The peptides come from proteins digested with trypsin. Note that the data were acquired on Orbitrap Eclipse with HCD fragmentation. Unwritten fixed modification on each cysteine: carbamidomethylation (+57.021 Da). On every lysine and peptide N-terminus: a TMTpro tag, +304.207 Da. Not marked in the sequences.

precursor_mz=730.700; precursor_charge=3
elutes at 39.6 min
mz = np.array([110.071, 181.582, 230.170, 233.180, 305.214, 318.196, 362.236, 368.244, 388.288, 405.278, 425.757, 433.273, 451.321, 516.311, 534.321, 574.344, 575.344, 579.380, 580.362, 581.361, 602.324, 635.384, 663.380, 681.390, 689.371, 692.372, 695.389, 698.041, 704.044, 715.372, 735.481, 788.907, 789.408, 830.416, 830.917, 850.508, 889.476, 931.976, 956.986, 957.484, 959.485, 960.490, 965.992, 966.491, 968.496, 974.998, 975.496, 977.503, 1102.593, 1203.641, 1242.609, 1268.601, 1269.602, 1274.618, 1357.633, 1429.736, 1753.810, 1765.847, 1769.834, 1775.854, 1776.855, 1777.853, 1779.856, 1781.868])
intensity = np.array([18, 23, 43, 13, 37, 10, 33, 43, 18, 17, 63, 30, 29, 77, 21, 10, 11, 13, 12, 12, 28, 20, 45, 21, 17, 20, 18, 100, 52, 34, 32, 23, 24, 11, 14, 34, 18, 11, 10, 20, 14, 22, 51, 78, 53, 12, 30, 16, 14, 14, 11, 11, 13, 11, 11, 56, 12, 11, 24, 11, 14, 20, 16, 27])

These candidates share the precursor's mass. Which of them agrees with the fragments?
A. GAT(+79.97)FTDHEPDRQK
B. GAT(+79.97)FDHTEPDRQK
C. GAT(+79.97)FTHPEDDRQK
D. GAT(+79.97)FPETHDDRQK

GAT(+79.97)FPETHDDRQK, labeled D.

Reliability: very strong
Peak annotations: H immonium 110.07 | tag ion 305.21 | b1 362.24 | y3^2 368.24 | a2 405.28 | y4^2 425.76 | b2 433.27 | y1 451.32 | b3-H3PO4 516.31 | y2 579.38 | y7^2 602.32 | b4-H3PO4 663.38 | p-H3PO4^3 698.04 | y9^2 715.37 | y3 735.48 | y10^2 788.91 | y10^2 iso1 789.41 | y4 850.51 | b6-H3PO4 889.48 | y6 1102.59 | y7 1203.64 | b9-H3PO4 1242.61 | b10-H3PO4 1357.63 | y9 1429.74